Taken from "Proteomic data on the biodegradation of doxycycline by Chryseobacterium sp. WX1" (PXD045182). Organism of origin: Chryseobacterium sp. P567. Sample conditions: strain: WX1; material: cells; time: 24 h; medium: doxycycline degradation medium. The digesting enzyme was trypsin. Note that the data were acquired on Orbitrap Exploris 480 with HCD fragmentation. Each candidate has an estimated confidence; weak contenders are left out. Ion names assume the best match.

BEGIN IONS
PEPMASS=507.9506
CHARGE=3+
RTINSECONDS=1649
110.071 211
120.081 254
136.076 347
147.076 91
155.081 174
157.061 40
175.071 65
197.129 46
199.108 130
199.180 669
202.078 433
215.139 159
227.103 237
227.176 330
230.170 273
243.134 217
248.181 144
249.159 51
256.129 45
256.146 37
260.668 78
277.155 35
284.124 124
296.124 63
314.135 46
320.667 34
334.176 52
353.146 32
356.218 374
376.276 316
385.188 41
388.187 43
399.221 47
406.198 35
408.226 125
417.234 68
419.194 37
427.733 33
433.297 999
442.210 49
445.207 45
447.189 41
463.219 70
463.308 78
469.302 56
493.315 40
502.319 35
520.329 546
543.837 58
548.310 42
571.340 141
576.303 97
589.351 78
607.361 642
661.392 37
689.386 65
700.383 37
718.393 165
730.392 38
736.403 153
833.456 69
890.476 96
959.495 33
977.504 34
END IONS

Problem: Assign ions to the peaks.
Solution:
376.276: y1+ +K[TMT6plex]
433.297: y2+ +G
520.329: y3+ +S
260.668: y3++
607.361: y4+ +S
736.403: y5+ +E
833.456: y6+ +P
417.234: y6++
890.476: y7+ +G
227.176: b2+ +II
356.218: b3+ +E
469.302: b4+ +I
689.386: b6+ +YG
502.319: y3-H2O+
589.351: y4-H2O+
718.393: y5-H2O+
408.226: y6-H2O++
199.180: a2+
661.392: a6+
147.076: SS-CO internal
155.081: GP internal
157.061: SS-H2O internal
175.071: SS internal
199.108: PE-CO internal
215.139: IE-CO internal
227.103: PE internal
243.134: IE internal
249.159: IY-CO internal
277.155: IY internal
284.124: GPE internal
296.124: PES-H2O internal
314.135: PES internal
334.176: IYG internal
388.187: EIY-H2O internal
406.198: EIY internal
447.189: YGPE internal
463.219: EIYG internal
136.076: Y immonium
230.170: tag ion

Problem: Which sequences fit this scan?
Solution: IIEIYGPESSGK[TMT6plex]
Assignment confidence: near certain, 99%
Competing matches: none in contention

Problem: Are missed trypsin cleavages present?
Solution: Missed cleavages: none.

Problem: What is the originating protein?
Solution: Protein RecA (recA, A0A0N1KSQ5, Chryseobacterium indologenes), residues 63 to 74; the same sequence is also encoded elsewhere (other genes: 1).

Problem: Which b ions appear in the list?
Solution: b2, b3, b4 and b6.

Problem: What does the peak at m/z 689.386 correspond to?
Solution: m/z 689.386: b6+, the first 6 residues (IIEIYG), charge 1+.